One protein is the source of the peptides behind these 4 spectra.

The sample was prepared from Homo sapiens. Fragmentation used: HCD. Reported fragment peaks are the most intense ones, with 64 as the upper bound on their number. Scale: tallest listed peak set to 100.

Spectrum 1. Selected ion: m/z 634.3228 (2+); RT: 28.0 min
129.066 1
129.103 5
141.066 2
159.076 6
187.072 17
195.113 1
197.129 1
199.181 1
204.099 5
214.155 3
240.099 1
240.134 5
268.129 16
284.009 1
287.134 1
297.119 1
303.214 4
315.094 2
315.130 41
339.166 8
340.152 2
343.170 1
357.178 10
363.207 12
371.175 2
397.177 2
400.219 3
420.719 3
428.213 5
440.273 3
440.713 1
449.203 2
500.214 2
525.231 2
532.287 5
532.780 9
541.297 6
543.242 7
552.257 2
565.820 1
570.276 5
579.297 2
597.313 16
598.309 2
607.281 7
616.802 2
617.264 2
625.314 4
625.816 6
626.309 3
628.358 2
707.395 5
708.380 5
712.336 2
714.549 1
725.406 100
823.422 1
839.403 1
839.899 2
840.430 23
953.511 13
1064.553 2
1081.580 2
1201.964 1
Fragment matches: y2 +RK 303.214; y3 +H 440.273; y5 +ST 628.358; y6 +P 725.406; y6²⁺ 363.207; y7 +D 840.430; y7²⁺ 420.719; y8 +I 953.511; y9 +Q 1081.580; y9²⁺ 541.297; b2 +GE 187.072; b3 +Q 315.130; b4 +I 428.213; b5 +D 543.242; y1-H2O 129.103; y6-H2O 707.395; y6-NH3 708.380; y9-NH3 1064.553; y9-H2O²⁺ 532.287; y9-NH3²⁺ 532.780; b3-H2O 297.119; b5-H2O 525.231; b10-H2O²⁺ 552.257; a2 159.076; a3 287.134; a4 400.219; prec-H2O²⁺ 625.314; prec-NH3²⁺ 625.816; int QID 357.178; int PSTHR 579.297
Best hit: GEQIDPSTHRK
How sure: 0.99
Could also be: none

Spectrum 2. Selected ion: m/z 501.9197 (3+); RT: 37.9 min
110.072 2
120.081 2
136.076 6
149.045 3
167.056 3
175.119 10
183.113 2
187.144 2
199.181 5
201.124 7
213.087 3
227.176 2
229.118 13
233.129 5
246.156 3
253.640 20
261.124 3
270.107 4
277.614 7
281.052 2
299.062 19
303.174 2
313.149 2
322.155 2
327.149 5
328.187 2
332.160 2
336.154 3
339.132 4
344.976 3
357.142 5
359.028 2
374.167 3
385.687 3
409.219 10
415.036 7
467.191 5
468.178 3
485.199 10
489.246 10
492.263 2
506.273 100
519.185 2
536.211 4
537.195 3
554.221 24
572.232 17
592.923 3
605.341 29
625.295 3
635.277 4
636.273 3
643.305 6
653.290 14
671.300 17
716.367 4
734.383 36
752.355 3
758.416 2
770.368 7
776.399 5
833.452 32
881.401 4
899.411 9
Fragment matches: y1 +R 175.119; y2 +A 246.156; y3 +Y 409.219; y4 +P 506.273; y4²⁺ 253.640; y5 +V 605.341; y5²⁺ 303.174; y6 +E 734.383; y7 +V 833.452; b2 +PD 213.087; b3 +G 270.107; b4 +S 357.142; b5 +Q 485.199; b6 +S 572.232; b7 +V 671.300; b8 +V 770.368; b9 +E 899.411; y4-NH3 489.246; y6-H2O 716.367; b4-H2O 339.132; b5-H2O 467.191; b6-H2O 554.221; b7-H2O 653.290; b8-H2O 752.355; b9-H2O 881.401; a7 643.305; int VE-CO 201.124; int VE 229.118; int PY-CO 233.129; int PY 261.124; int VVE 328.187; int PYA 332.160; immonium Y 136.076
Best hit: PDGSQSVVEVPYAR
How sure: 0.99
Could also be: none

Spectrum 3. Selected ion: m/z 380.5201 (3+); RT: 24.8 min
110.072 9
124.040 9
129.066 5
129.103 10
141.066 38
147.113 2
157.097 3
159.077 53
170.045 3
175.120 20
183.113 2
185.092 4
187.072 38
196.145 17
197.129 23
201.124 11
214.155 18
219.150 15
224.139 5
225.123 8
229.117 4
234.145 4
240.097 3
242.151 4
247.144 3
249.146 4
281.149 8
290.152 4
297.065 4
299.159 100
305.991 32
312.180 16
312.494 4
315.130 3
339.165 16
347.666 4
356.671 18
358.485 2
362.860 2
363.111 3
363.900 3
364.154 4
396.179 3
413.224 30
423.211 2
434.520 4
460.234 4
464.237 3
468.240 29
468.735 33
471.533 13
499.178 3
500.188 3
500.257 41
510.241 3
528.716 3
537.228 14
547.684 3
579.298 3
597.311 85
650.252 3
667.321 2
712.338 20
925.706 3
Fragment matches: y1 +R 175.120; y2 +H 312.180; y3 +T 413.224; y4 +S 500.257; y5 +P 597.311; y5²⁺ 299.159; y6 +D 712.338; y6²⁺ 356.671; b2 +GE 187.072; b3 +Q 315.130; y5-H2O 579.298; y5-H2O²⁺ 290.152; y6-H2O²⁺ 347.666; y8-H2O²⁺ 468.240; y8-NH3²⁺ 468.735; a2 159.077; int PS-CO 157.097; int PS 185.092; int ID-CO 201.124; int QI-CO 214.155; int ID 229.117; int QI 242.151; immonium H 110.072
Best hit: GEQIDPSTHR
How sure: 0.99
Could also be: none

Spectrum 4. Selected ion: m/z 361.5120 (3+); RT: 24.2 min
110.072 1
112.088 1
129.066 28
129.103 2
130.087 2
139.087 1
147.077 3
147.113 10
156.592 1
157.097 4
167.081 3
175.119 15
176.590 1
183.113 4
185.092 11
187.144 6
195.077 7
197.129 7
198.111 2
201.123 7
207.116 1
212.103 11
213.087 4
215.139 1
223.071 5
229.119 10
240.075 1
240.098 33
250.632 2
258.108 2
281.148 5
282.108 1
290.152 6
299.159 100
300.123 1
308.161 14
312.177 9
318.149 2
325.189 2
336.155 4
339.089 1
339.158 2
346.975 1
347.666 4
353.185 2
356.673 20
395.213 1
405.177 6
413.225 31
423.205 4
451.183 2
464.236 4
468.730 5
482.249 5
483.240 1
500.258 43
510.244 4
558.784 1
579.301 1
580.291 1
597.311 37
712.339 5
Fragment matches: y1 +R 175.119; y2 +H 312.177; y2²⁺ 156.592; y3 +T 413.225; y3²⁺ 207.116; y4 +S 500.258; y4²⁺ 250.632; y5 +P 597.311; y5²⁺ 299.159; y6 +D 712.339; y6²⁺ 356.673; b2 +EQ 258.108; y3-H2O 395.213; y3-H2O²⁺ 198.111; y4-H2O 482.249; y5-H2O 579.301; y5-H2O²⁺ 290.152; y6-H2O²⁺ 347.666; y8-NH3²⁺ 468.730; b2-H2O 240.098; b3-H2O 353.185; int PS-CO 157.097; int PS-H2O 167.081; int PS 185.092; int ID-CO 201.123; int DP 213.087; int ID 229.119; immonium H 110.072; immonium R-NH3 112.088
Best hit: EQIDPSTHR
How sure: 0.99
Could also be: none

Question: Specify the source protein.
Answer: Protein canopy homolog 2 (CNPY2, Q9Y2B0).

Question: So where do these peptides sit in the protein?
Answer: PDGSQSVVEVPYAR (60-73), GEQIDPSTHR (93-102), GEQIDPSTHRK (93-103), EQIDPSTHR (94-102).

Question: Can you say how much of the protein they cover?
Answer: That is 25 of 182 residues, so 14%.